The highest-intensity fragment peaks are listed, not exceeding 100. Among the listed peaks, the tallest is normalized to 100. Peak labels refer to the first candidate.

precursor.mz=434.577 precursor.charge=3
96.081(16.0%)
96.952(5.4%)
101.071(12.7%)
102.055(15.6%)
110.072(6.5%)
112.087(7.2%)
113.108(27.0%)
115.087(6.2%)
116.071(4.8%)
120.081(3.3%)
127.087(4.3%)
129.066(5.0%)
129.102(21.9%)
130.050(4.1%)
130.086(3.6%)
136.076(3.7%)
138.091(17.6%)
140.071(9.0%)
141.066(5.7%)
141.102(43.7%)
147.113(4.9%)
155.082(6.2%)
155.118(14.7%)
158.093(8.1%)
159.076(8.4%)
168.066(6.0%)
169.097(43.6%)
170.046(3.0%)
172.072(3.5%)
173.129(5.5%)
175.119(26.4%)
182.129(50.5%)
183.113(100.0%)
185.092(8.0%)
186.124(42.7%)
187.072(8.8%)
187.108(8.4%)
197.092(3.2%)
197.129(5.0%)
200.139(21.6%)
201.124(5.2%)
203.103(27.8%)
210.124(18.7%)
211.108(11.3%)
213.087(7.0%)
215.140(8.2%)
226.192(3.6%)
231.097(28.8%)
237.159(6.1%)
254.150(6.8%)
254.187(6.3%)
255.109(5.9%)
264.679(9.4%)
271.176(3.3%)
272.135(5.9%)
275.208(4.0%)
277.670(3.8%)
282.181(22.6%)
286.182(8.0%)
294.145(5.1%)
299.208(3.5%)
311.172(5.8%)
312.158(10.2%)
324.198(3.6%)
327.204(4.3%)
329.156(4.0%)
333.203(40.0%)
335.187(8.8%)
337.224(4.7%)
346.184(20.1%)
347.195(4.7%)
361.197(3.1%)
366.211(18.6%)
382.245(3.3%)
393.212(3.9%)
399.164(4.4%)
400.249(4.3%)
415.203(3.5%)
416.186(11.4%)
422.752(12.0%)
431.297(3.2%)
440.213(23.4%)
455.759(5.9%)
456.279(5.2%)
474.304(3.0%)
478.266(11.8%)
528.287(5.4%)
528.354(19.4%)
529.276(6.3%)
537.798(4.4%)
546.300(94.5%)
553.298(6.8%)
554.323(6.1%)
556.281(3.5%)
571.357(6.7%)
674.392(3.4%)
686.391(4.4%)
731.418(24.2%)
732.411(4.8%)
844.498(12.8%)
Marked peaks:
| m/z | ion |
|---|---|
| 175.119 | y1 |
| 346.184 | y3 |
| 546.300 | y5 |
| 731.418 | y6 |
| 366.211 | y6 2+ |
| 844.498 | y7 |
| 422.752 | y7 2+ |
| 537.798 | y9 2+ |
| 158.093 | y1-NH3 |
| 272.135 | y2-NH3 |
| 329.156 | y3-NH3 |
| 415.203 | y4-H2O |
| 416.186 | y4-NH3 |
| 528.287 | y5-H2O |
| 529.276 | y5-NH3 |
| 478.266 | y8-H2O 2+ |
| 210.124 | b2-H2O |
| 211.108 | b2-NH3 |
| 311.172 | b3-H2O |
| 312.158 | b3-NH3 |
| 440.213 | b4-H2O |
| 553.298 | b5-H2O |
| 101.071 | a1 |
| 200.139 | a2 |
| 102.055 | immonium E |
| 112.087 | immonium R-NH3 |
What it could be:
1. QVTELK[Carbamidomethyl]LSGNR [90%]
Matched intensity: 33% | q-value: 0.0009 | Precursor neutral mass: 1300.709 Da

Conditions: The protease here was trypsin. Fragmentation | HCD.